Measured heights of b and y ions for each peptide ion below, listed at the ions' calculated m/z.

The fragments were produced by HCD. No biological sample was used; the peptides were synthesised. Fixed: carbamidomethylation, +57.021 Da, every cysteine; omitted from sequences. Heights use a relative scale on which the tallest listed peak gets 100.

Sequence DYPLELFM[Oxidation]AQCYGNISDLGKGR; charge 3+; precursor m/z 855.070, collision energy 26
175.119 18 y1
232.140 18 y2
265.674 9 y5(2+)
279.098 45 b2
366.704 14 y7(2+)
376.150 41 b3
417.257 18 y4
423.246 14 y8(2+)
489.234 9 b4
508.778 14 y10(2+)
530.341 32 y5
618.277 23 b5
645.368 14 y6
670.325 18 y12(2+)
731.361 14 b6
732.400 64 y7
734.354 18 y13(2+)
769.873 32 y14(2+)
843.390 50 y15(2+)
845.484 9 y8
916.925 100 y16(2+)
959.527 9 y9
973.467 77 y17(2+)
1016.548 27 y10
1037.988 91 y18(2+)
1094.530 45 y19(2+)
1143.056 91 y20(2+)
1179.612 14 y11
1339.642 18 y12

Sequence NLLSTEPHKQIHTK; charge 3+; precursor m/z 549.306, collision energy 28
228.134 19 b2
248.160 3 y2
341.218 9 b3
385.219 2 y3
494.788 11 y8(2+)
559.309 1 y9(2+)
609.833 8 y10(2+)
626.362 1 y5
653.349 56 y11(2+)
709.891 100 y12(2+)
754.457 1 y6
766.433 2 y13(2+)
988.569 2 y8

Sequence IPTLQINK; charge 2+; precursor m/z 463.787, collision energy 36
147.113 34 y1
211.144 14 b2
261.156 71 y2
308.195 1 y5(2+)
312.192 21 b3
374.240 54 y3
407.245 76 y7(2+)
425.276 2 b4
502.298 63 y4
553.334 28 b5
615.382 72 y5
716.430 100 y6
813.483 39 y7

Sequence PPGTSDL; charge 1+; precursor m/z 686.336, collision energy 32
132.102 2 y1
195.113 5 b2
247.129 6 y2
252.134 7 b3
334.161 5 y3
353.182 13 b4
435.209 3 y4
492.230 3 y5
555.241 31 b6
589.283 100 y6

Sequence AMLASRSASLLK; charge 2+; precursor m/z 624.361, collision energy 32
147.113 100 y1
203.085 67 b2
260.197 55 y2
316.169 17 b3
373.281 7 y3
387.206 3 b4
394.708 2 b8(2+)
431.261 2 y8(2+)
438.224 10 b9(2+)
460.313 7 y4
466.780 5 y9(2+)
494.766 3 b10(2+)
523.322 28 y10(2+)
531.350 1 y5
588.842 15 y11(2+)
618.382 3 y6
630.339 5 b6
717.371 3 b7
774.483 3 y7
788.408 9 b8
861.515 12 y8
875.440 40 b9
932.552 23 y9
988.524 89 b10
1045.636 20 y10
1101.609 55 b11

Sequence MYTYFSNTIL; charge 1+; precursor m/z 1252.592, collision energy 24
295.111 1 b2
396.159 8 b3
547.309 8 y5
559.222 9 b4
694.377 15 y6
706.291 29 b5
793.323 19 b6
857.440 10 y7
907.365 21 b7
958.488 10 y8
1008.413 100 b8
1121.497 71 b9

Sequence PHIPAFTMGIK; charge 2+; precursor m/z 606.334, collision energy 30
147.113 2 y1
235.119 100 b2
317.218 2 y3
348.203 19 b3
448.259 3 y4
549.307 3 y5
557.807 4 y10(2+)
696.375 3 y6
767.412 2 y7
864.465 82 y8
952.471 2 b9
977.549 21 y9

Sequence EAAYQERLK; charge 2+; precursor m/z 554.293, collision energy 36
147.113 11 y1
201.087 38 b2
260.197 6 y2
272.124 18 b3
337.203 5 y5(2+)
416.298 22 y3
418.735 25 y6(2+)
454.253 15 y7(2+)
489.772 12 y8(2+)
545.341 35 y4
673.399 100 y5
836.462 73 y6
848.390 8 b7
907.500 66 y7
961.474 2 b8

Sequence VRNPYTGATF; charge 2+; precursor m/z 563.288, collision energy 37
166.086 100 y1
256.177 16 b2
267.134 70 y2
366.195 4 b6(2+)
370.220 38 b3
394.706 5 b7(2+)
430.225 3 b8(2+)
467.272 5 b4
480.749 2 b9(2+)
630.336 31 b5
731.383 20 b6
788.405 83 b7
859.442 77 b8
960.490 14 b9

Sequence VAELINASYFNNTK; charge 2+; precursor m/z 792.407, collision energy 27
147.113 3 y1
171.113 39 b2
248.160 6 y2
300.155 88 b3
362.203 8 y3
413.239 75 b4
476.246 17 y4
526.324 17 b5
586.291 2 y10(2+)
623.315 24 y5
640.366 5 b6
642.833 2 y11(2+)
707.354 2 y12(2+)
711.404 8 b7
786.378 20 y6
873.410 53 y7
944.447 34 y8
1058.490 100 y9
1171.574 44 y10
1284.658 12 y11
1413.701 5 y12
1484.738 1 y13

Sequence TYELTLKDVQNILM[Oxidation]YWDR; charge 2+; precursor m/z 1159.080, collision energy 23
175.119 100 y1
290.146 20 y2
394.161 20 b3
476.225 40 y3
608.293 30 b5
639.289 50 y4
721.377 50 b6
786.324 20 y5
849.472 20 b7
899.408 50 y6
905.961 40 y14(2+)
962.503 50 y15(2+)
964.499 50 b8
1027.025 50 y16(2+)
1063.567 60 b9
1126.535 60 y8
1191.626 40 b10
1254.594 50 y9
1353.662 60 y10
1596.784 40 y12

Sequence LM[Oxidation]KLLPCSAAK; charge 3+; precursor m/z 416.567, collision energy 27
147.113 13 y1
218.150 8 y2
251.657 3 b4(2+)
261.127 9 b2
289.187 6 y3
308.199 5 b5(2+)
317.155 69 y6(2+)
373.697 2 y7(2+)
376.219 27 y4
389.222 15 b3
494.286 13 y9(2+)
502.306 28 b4
536.250 29 y5
567.804 25 y10(2+)
615.390 14 b5
633.302 100 y6
746.387 12 y7
859.471 10 y8

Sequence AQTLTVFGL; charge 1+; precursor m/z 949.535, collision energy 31
189.123 6 y2
200.103 63 b2
301.151 100 b3
336.192 51 y3
414.235 22 b4
435.260 8 y4
515.282 32 b5
536.308 6 y5
614.351 20 b6
761.419 7 b7

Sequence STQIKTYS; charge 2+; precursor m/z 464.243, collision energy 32
106.050 81 y1
189.087 79 b2
269.113 24 y2
317.146 30 b3
370.161 8 y3
411.721 6 b7(2+)
420.727 5 y7(2+)
430.230 18 b4
498.256 100 y4
611.340 63 y5
659.372 38 b6
739.398 31 y6